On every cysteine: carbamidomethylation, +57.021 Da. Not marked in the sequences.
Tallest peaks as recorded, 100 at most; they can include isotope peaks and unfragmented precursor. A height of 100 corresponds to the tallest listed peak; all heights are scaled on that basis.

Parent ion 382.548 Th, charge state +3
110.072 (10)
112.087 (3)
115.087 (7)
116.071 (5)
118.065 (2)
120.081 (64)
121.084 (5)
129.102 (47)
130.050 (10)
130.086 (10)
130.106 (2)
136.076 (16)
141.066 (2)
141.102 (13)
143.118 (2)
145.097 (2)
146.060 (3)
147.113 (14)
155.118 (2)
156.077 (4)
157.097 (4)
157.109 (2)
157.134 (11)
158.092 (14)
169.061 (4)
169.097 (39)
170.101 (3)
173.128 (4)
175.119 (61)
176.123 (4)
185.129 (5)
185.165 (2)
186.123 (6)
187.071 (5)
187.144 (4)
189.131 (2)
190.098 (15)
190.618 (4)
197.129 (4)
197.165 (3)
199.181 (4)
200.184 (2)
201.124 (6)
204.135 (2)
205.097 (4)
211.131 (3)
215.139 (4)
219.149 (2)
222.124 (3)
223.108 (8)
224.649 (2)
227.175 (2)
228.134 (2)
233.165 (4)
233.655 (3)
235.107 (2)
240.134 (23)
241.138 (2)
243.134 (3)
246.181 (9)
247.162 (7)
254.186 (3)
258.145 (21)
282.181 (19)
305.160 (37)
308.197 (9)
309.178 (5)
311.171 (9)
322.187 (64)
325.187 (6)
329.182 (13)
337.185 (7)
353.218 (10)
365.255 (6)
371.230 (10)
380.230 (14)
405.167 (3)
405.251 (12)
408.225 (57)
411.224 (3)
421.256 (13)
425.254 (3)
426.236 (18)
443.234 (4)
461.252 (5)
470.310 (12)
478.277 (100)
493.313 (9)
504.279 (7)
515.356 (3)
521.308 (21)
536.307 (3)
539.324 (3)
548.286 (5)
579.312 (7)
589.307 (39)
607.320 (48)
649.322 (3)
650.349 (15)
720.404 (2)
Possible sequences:
* EKPAIEGVFR - secure
Bonds covered: 7 of 9 | Neutral mass: 1144.622 Da
Identified fragments:
112.09 → immonium R-NH3
120.08 → immonium F
121.08 → immonium F M+1
129.10 → int. GV-CO
130.11 → int. GV-CO M+1
157.10 → int. GV
157.11 → y1-H2O
157.13 → int. AI-CO
158.09 → y1-NH3
169.06 → int. EG-H2O
169.10 → b3-H2O++
175.12 → y1
176.12 → y1 M+1
185.13 → int. AI
187.07 → int. EG
211.13 → y3++
215.14 → int. IE-CO
240.13 → b2-H2O
241.14 → b2-H2O M+1
243.13 → int. IE
258.15 → b2
282.18 → int. PAI
305.16 → y2-NH3
322.19 → y2
337.19 → b3-H2O
408.23 → b4-H2O
411.22 → int. PAIE
421.26 → y3
426.24 → b4
461.25 → y4-NH3
478.28 → y4
521.31 → b5-H2O
539.32 → b5
589.31 → y5-H2O
607.32 → y5
650.35 → b6-H2O
720.40 → y6

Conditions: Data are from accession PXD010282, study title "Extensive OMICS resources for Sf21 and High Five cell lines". Organisms in this study: Spodoptera frugiperda and Trichoplusia ni. Recorded for this sample: strain: Sf21; material: cells; extract: tryptic peptides, high pH reversed-phase prefractionated; method: MaxQuant Andromeda peak list, HCD FTMS. The proteins had been digested by trypsin. The software merged each recognised isotope cluster into one peak at charge 1.